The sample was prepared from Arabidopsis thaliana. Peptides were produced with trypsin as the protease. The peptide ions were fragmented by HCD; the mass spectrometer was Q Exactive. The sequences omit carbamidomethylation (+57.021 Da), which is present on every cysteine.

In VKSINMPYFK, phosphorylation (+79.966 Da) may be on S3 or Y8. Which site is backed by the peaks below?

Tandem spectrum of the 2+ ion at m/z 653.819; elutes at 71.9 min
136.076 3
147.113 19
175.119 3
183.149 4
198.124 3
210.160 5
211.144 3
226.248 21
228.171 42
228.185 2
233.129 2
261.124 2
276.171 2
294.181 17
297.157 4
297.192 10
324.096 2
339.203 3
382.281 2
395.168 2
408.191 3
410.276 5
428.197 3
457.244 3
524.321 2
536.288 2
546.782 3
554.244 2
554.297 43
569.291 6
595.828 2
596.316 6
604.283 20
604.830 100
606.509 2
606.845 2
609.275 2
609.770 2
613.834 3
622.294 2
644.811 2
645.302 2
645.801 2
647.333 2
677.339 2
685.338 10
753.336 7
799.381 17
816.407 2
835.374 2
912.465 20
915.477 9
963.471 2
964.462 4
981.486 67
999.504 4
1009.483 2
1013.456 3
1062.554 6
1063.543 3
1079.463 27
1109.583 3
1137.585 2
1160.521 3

The modification is located at S3, i.e. VKS[+79.9663]INMPYFK. Take y_4 at 554.297, y_6 at 799.381 and y_7 at 912.465: this evidence fits S3 and not Y8.

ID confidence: confident, 99%
Fragment assignments: Y immonium at 136.076, y_1 at 147.113, b_2-H2O at 210.160, b_2-NH3 at 211.144, b_2 at 228.171, int PY-CO at 233.129, int PY at 261.124, y_2-H2O at 276.171, y_2 at 294.181, b_3-H3PO4 at 297.192, b_3 at 395.168, int PYF at 408.191, b_4-H3PO4 at 410.276, y_3 at 457.244, b_5-H3PO4 at 524.321, y_4-H2O at 536.288, y_4 at 554.297, y_9++ at 604.283, p-H3PO4++ at 604.830, b_5 at 622.294, p-H2O++ at 644.811, p-NH3++ at 645.302, p-NH3++ isotope at 645.801, y_5 at 685.338, b_6 at 753.336, y_6 at 799.381, y_7 at 912.465, b_8-H3PO4 at 915.477, y_8-H3PO4 at 981.486, b_8 at 1013.456, b_9-H3PO4 at 1062.554, y_8 at 1079.463, y_9-H3PO4 at 1109.583, b_9 at 1160.521